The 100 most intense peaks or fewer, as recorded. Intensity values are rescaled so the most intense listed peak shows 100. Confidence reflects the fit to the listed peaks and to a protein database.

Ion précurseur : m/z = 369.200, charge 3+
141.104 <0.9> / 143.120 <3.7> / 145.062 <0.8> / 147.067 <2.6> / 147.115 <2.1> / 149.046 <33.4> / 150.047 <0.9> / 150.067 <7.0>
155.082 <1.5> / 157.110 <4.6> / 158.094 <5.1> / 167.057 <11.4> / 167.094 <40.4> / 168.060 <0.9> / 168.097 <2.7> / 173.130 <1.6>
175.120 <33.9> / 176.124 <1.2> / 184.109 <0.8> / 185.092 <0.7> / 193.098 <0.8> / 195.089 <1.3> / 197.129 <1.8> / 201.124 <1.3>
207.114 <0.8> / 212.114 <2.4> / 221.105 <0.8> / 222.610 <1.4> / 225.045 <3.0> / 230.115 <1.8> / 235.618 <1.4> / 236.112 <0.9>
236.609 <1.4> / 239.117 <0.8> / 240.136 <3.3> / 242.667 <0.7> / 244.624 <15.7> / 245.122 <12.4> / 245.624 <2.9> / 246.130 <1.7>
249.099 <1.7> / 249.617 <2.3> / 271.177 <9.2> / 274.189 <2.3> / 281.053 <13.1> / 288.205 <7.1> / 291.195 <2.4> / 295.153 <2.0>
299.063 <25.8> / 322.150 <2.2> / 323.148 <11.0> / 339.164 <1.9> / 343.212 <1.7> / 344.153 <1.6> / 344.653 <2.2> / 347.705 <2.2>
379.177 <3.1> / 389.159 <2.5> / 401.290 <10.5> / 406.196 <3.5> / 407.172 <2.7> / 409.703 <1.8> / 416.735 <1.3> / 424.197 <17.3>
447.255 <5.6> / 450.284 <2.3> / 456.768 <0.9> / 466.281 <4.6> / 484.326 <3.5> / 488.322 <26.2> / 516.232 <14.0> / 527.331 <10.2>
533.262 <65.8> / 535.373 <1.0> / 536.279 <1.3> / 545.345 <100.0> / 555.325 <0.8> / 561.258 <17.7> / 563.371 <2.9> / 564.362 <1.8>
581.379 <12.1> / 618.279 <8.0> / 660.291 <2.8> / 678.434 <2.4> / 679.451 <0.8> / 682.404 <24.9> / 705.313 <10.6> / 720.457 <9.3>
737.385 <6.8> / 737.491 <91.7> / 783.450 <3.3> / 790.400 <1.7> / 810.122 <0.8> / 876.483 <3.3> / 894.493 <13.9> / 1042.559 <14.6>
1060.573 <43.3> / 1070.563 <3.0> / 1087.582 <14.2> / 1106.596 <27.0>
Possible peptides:
1) [Carbamidomethyl]-HQTHGSLLR	0.80
2) H[Carbamidomethyl]QTHGSLLR	0.05
The doubt is over which residue is modified.
Ions assigned (top candidate): 145.062 [int(GS)], 157.110 [y1-H2O], 158.094 [y1-NH3], 167.094 [a1], 168.097 [a1 isotope], 173.130 [int(SL-CO)], 175.120 [y1], 176.124 [y1 isotope], 195.089 [b1], 201.124 [int(SL)], 221.105 [int(TH-H2O)], 230.115 [int(QT)], 239.117 [int(TH)], 271.177 [y2-NH3], 288.205 [y2], 295.153 [a2], 323.148 [b2], 344.153 [b6-H2O²⁺], 401.290 [y3], 407.172 [b3-NH3], 409.703 [b7²⁺], 424.197 [b3], 447.255 [y8-H2O²⁺], 488.322 [y4], 527.331 [y5-H2O], 533.262 [a4], 545.345 [y5], 561.258 [b4], 618.279 [b5], 682.404 [y6], 705.313 [b6], 783.450 [y7], 894.493 [y8-NH3]

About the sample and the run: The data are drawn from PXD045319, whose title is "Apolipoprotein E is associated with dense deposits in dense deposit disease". Source species: Homo sapiens. Sample conditions: material: laser-microdissected glomeruli (FFPE kidney biopsy); clinical group: C3 glomerulonephritis. Protein digestion was performed with trypsin.